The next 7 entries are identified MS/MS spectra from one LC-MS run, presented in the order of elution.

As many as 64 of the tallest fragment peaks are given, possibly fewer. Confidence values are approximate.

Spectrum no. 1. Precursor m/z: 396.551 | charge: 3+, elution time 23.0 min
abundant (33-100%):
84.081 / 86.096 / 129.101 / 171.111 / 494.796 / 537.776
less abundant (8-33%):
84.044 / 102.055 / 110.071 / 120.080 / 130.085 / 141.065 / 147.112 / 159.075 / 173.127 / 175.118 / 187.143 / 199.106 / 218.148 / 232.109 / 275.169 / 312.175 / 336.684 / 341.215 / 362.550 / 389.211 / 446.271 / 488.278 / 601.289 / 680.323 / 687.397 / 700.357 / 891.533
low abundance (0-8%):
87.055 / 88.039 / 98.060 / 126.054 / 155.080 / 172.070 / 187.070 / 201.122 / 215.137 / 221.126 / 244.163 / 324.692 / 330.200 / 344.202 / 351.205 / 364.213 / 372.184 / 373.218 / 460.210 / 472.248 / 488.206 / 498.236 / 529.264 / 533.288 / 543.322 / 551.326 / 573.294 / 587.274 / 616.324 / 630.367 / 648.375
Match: LSRDEVVNGAK 0.99
Peak assignments: imm(L/I) 86.096; y10++ 537.776; imm(K-NH3) 84.081; y1-H2O 129.101; b5 601.289; y1 147.112; y4 389.211; y1-NH3 130.085; imm(E-H2O) 84.044; y5 488.278; b6 700.357; y3 275.169; y2 218.148; a2 173.127; imm(E) 102.055; b2 201.122; y4-NH3 372.184; a5 573.294; internal SRDE 488.206; b4 472.248; imm(D) 88.039; imm(N) 87.055; y10-NH3++ 529.264

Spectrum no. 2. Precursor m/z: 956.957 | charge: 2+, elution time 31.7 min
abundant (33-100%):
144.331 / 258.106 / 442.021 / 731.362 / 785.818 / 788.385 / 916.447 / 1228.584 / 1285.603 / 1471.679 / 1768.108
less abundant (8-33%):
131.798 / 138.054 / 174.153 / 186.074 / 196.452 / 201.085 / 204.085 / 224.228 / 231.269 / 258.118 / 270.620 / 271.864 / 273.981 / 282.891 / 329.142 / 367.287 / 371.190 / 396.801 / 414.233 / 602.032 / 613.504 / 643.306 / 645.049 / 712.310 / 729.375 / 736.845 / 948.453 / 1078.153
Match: AGEALGEGPSQGAGPSGTGGGAK 0.90
Peak assignments: y16 1285.603; y10 788.385; y12 916.447; y18 1471.679; b3 258.106; y15 1228.584; y9 731.362; b4 329.142; y16++ 643.306; internal EA 201.085; internal GEAL 371.190

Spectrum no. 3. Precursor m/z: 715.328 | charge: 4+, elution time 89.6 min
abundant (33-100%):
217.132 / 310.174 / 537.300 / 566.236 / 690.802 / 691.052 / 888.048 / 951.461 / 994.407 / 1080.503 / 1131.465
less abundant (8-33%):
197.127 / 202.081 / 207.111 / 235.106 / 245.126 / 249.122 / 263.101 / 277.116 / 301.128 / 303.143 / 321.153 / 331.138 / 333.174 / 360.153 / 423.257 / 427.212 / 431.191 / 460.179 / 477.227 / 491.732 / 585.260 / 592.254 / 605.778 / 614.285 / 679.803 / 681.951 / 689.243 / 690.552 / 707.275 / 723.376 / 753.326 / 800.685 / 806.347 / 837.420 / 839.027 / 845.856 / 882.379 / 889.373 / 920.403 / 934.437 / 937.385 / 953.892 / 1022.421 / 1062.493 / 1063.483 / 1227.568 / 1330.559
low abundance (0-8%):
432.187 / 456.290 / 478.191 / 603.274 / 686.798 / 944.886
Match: VPFDAATLHESSAMAAQHGMVDDGSGEK 0.90
Peak assignments: y10 994.407; y27++++ M+1 690.802; y27++++ M+2 691.052; y26+++ 888.048; y11++ 566.236; y11 1131.465; y27++++ 690.552; y18++ 889.373; y25+++ 839.027; y5 477.227; y19++ 953.892; y20++ 1022.421; internal PFD 360.153; y6 592.254; y8 806.347; internal GSG 202.081; y9 937.385; b2 197.127; y7 707.275; y20+++ 681.951; y24+++ 800.685; internal PFDA 431.191; y17++ 845.856; y27+++ 920.403; y22+++ 753.326; y3 333.174; y13 1330.559; y19-H2O++ 944.886; internal PFDAAT 603.274

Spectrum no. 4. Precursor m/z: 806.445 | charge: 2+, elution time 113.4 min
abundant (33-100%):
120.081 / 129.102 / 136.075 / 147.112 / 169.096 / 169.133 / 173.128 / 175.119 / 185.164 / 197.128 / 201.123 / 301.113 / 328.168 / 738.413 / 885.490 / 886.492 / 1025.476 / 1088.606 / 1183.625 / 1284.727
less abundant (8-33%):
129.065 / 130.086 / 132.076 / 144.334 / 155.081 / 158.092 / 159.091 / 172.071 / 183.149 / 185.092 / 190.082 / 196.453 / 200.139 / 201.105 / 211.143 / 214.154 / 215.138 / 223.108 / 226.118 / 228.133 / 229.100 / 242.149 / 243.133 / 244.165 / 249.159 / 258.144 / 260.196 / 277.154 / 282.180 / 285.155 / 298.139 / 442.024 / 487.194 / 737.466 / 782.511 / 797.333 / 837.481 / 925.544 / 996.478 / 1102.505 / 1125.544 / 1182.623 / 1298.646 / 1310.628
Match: MPVPVYTSPGVVLPR 0.90
Peak assignments: y12 1284.727; y1 175.119; imm(Y) 136.075; b3 328.168; y10 1088.606; y7 737.466; y9 925.544; a2 201.105; y1-NH3 158.092; b2 229.100

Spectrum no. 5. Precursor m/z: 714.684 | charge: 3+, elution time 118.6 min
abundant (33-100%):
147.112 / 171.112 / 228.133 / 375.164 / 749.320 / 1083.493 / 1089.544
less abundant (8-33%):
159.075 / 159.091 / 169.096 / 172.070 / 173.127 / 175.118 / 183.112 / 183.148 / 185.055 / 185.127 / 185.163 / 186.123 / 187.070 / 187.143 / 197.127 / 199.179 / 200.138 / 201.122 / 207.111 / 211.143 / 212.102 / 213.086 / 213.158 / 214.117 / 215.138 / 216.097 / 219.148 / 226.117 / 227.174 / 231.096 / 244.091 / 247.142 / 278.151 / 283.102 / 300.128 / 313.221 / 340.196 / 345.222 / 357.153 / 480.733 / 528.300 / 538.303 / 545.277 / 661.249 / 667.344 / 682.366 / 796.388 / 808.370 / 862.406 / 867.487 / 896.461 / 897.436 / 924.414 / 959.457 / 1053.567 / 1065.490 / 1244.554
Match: TNMLLHLDGSTPIC[+57.0215]EDIGR 0.90
Peak assignments: y6 749.320; y6++ 375.164; y1 175.118; y8 959.457; b2 216.097; y3 345.222; y7 862.406; b10-NH3 1065.490
Probable second peptide in the scan: NGQLAATMDSAGETEEFIMK, charge 3, m/z 714.99; its peaks: y1 147.112; b2 172.070; y2 278.151; b3 300.128; y4 538.303; y5 667.344; y6 796.388; y7 897.436; y9 1083.493

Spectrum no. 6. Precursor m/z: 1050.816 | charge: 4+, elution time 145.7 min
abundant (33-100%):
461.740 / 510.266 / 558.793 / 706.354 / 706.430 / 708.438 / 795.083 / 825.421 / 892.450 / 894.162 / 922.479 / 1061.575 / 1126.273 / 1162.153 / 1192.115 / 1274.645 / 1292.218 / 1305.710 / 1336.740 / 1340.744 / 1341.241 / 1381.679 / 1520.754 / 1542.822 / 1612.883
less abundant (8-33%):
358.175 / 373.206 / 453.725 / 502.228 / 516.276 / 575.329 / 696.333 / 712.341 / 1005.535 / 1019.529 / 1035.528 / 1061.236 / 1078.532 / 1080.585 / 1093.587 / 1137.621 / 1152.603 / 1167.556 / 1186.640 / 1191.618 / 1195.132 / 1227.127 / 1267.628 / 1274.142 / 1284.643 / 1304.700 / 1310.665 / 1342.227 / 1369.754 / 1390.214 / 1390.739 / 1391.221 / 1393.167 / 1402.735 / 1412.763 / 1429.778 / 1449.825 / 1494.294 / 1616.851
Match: YSPLHNLPPPPYSGPPYPAVLLLTADHDDRVVPLHTLK 0.90
Peak assignments: y21++ 1162.153; b7 825.421; y24+++ 894.162; y24++ M+1 1341.241; y29+++ M+1 1061.575; b8++ 461.740; y23++ 1292.218; y28++ 1542.822; b9++ 510.266; b14 1520.754; y6 708.438; b10++ 558.793; y24++ 1340.744; b8 922.479; internal PLHNL 575.329; y26++ 1412.763; b9 1019.529; b6 712.341; y29+++ 1061.236; y30+++ 1093.587; internal PPY 358.175; internal PPYSG 502.228; y12 1429.778; y27++ 1494.294

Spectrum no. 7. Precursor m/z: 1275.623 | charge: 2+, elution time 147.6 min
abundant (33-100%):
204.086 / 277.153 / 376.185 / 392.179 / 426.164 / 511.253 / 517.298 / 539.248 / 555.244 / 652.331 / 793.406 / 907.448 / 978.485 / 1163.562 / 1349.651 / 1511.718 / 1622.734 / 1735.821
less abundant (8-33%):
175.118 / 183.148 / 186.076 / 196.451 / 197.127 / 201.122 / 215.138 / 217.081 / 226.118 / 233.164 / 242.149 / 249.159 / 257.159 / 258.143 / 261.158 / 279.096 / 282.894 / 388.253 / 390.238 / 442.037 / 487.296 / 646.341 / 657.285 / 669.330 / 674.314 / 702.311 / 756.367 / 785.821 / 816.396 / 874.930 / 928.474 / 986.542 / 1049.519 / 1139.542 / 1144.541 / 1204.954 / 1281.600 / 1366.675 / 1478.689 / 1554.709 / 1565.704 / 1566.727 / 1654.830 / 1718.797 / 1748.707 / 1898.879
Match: IFDYLYLGSEWNAANFEELQK 0.90
Peak assignments: y14 1622.734; b3 376.185; b4 539.248; internal YL 277.153; internal DYL 392.179; y11 1349.651; a4 511.253; internal FDY 426.164; y15 1735.821; y8 978.485; y10 1163.562; y6 793.406; y7 907.448; b5 652.331; internal DYLY 555.244; y4 517.298; b2 261.158; y12 1478.689; y16 1898.879; a2 233.164; y2-NH3 258.143; internal YL-CO 249.159; y13 1565.704; internal LQ 242.149; y3 388.253; internal DY 279.096; y9 1049.519; y5 646.341; y2-H2O 257.159; y15-NH3 1718.797; internal LYL 390.238; internal SE 217.081; b7 928.474; b13-H2O 1554.709

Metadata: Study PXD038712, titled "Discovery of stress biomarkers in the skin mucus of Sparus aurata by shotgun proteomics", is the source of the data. Sample source (organism): Sparus aurata. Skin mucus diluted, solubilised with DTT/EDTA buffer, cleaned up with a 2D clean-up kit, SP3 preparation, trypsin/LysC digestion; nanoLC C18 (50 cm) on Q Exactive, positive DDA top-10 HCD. Conditions of this sample: material: skin mucus; treatment: repeated net-handling. The protein sample was treated with trypsin for digestion. MS instrument: Q Exactive.